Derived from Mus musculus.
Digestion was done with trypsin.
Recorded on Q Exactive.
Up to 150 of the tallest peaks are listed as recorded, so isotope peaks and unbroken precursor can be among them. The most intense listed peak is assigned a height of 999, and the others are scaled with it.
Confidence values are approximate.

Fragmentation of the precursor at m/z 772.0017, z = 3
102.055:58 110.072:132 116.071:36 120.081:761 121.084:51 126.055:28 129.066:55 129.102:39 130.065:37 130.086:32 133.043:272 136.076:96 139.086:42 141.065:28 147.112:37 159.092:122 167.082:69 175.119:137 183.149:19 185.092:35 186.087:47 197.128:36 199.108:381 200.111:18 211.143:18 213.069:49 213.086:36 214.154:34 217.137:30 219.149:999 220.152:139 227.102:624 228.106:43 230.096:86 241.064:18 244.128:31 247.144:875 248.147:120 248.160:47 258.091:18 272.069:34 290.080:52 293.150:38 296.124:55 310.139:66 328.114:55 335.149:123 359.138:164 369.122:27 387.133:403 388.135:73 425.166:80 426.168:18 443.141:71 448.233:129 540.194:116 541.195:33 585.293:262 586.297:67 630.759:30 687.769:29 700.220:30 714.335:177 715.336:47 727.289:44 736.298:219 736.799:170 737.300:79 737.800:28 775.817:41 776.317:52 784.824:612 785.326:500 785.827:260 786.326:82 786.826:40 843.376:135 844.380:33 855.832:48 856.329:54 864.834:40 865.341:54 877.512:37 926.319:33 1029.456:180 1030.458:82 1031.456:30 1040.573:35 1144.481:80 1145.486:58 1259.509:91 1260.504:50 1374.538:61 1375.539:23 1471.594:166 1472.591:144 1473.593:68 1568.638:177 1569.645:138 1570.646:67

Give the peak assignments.
102.06	imm. E
110.07	imm. H
120.08	imm. F
121.08	imm. F+i
133.04	imm. C(cam)
159.09	imm. W
175.12	y(1)
183.15	int(IP-CO)
185.09	int(PD-CO)
199.11	int(PE-CO)
200.11	int(PE-CO)+i
211.14	int(IP)
213.09	int(PD)
219.15	a(2)
220.15	a(2)+i
227.10	int(PE)
228.11	int(PE)+i
230.10	int(C(cam)P-CO)
247.14	b(2)
248.15	b(2)+i
258.09	int(C(cam)P)
272.07	int(EC(cam)-H2O)
290.08	int(EC(cam))
293.15	y(4)^2
310.14	int(PPD)
328.11	int(PDD)
335.15	y(2)
369.12	int(PEC(cam)-H2O)
387.13	int(PEC(cam))
388.14	int(PEC(cam))+i
425.17	int(PPDD)
426.17	int(PPDD)+i
443.14	int(PDDD)
448.23	y(3)
540.19	int(PPDDD)
541.20	int(PPDDD)+i
585.29	y(4)
586.30	y(4)+i
687.77	y(10)^2
714.34	y(5)
715.34	y(5)+i
727.29	y(11)-H2O^2
736.30	y(11)^2
736.80	y(11)^2+i
737.30	y(11)^2+2i
737.80	y(11)^2+3i
775.82	y(12)-H2O^2
776.32	y(12)-NH3^2
784.82	y(12)^2
785.33	y(12)^2+i
785.83	y(12)^2+2i
786.33	y(12)^2+3i
843.38	y(6)
844.38	y(6)+i
855.83	y(13)-H2O^2
856.33	y(13)-H2O^2+i
864.83	y(13)^2
865.34	y(13)^2+i
1029.46	y(7)
1030.46	y(7)+i
1031.46	y(7)+2i
1144.48	y(8)
1145.49	y(8)+i
1259.51	y(9)
1260.50	y(9)+i
1374.54	y(10)
1375.54	y(10)+i
1568.64	y(12)
1569.65	y(12)+i
1570.65	y(12)+2i

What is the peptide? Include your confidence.
VFIPEC(cam)PPDDDWEEHLC(cam)R
Assignment confidence: high, 99%
Other possibilities: -

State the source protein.
ATP-dependent 6-phosphofructokinase, muscle type (Pfkm, P47857), residues 228 to 245.

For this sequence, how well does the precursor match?
theoretical_mz=772.0016; error=+0.1 ppm.

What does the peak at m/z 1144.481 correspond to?
m/z 1144.481 is labelled y(8), which refers to the last 8 residues (DWEEHLCR), charge 1+.

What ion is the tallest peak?
Assignment for m/z 219.149: a(2), i.e. the first 2 residues (VF), charge 1+, minus CO.